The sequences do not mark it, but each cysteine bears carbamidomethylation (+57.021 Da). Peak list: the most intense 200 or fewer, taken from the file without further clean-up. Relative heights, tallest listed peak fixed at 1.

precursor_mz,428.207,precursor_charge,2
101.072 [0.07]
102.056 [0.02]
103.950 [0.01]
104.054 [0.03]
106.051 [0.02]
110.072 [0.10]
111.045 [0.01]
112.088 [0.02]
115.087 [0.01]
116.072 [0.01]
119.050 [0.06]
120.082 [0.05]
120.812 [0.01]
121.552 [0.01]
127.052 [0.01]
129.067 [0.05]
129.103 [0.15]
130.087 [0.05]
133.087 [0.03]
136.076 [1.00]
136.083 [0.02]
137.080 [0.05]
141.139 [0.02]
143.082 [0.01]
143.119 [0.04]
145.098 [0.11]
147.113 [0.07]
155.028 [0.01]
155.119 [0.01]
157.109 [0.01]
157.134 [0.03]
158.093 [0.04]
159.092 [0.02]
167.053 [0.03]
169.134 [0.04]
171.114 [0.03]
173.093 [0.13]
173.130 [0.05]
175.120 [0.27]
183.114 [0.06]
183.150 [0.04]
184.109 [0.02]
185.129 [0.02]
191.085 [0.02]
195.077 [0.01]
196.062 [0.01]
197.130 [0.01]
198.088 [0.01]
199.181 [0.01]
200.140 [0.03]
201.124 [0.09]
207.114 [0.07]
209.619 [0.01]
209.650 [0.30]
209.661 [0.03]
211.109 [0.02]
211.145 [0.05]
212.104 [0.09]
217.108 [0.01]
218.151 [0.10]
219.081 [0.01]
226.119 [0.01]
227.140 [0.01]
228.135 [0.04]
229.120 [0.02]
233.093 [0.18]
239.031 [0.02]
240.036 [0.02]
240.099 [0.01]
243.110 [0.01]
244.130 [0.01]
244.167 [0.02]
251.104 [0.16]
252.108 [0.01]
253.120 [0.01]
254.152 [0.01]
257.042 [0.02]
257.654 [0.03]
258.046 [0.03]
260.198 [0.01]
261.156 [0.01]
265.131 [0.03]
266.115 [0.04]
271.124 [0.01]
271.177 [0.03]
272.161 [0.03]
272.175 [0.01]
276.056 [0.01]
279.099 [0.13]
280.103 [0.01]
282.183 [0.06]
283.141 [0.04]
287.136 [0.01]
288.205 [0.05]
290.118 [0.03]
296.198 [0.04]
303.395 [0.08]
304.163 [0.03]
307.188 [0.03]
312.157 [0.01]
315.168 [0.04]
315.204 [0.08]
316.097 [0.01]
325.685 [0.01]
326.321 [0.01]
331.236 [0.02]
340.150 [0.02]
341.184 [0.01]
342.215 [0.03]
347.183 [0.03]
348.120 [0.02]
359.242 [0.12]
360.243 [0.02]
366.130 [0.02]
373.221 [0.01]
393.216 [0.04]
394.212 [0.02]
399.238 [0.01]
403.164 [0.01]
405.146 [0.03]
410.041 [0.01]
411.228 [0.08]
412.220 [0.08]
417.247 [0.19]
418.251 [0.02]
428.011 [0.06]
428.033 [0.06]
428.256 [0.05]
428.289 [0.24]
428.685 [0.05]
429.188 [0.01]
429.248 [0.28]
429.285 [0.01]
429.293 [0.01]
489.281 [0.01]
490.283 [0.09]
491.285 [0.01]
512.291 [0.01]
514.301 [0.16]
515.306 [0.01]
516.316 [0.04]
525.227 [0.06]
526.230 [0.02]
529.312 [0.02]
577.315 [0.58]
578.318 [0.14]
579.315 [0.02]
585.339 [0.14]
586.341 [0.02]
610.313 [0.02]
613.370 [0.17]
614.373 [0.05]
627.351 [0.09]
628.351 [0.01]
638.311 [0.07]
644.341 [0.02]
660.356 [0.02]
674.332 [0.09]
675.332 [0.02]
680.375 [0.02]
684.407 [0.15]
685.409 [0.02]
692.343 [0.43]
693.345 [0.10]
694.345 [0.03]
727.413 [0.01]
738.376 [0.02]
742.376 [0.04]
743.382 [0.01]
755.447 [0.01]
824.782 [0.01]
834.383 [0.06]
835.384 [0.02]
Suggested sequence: YDSMAIR
Confidence in the match: 99%
Molecular formula: C36H58N10O12S
Intensity explained: 37%
Bond coverage: 6 of 6
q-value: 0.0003
Order taken from the database: none
Ion assignments:
175.120	y1
288.205	y2
359.242	y3
490.283	y4
577.315	y5
692.343	y6
279.099	b2
366.130	b3
157.109	y1-H2O
158.093	y1-NH3
271.177	y2-NH3
342.215	y3-NH3
674.332	y6-H2O
348.120	b3-H2O
251.104	a2
290.118	internal SMA
405.146	internal DSMA
104.054	M immonium
112.088	R-NH3 immonium
136.076	Y immonium
137.080	Y immonium 13C
252.108	a2 13C
280.103	b2 13C
360.243	y3 13C
491.285	y4 13C
578.318	y5 13C
675.332	y6-H2O 13C
693.345	y6 13C
694.345	y6 13C2
Probably co-isolated: TAVAPIER, 2+, precursor 428.75. Ions: b2 173.093, b3 272.161, y2 304.163, y3 417.247, y4 514.301, y5 585.339, y6 684.407, y7 755.447

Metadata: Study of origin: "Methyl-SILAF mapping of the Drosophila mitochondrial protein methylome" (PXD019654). Biological source: Drosophila melanogaster. The proteins underwent trypsin digestion. These are HCD spectra.